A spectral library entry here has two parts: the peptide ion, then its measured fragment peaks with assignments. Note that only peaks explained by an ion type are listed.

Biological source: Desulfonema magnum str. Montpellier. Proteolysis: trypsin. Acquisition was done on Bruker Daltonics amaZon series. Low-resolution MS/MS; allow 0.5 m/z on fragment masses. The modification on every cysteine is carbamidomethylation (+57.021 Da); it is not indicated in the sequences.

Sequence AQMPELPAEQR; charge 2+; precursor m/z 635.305
285.12 -- 66 "y2-H2O"
313.14 -- 69 "b3-H2O"
331.12 -- 184 "b3"
557.24 -- 63 "b5"
600.30 -- 323 "y5"
626.31 -- 48 "parent-H2O++"
627.18 -- 133 "parent-NH3++"
670.35 -- 374 "b6"
713.44 -- 152 "y6"
838.43 -- 39 "b8"
939.58 -- 999 "y8"
1070.48 -- 788 "y9"
Certainty: 99%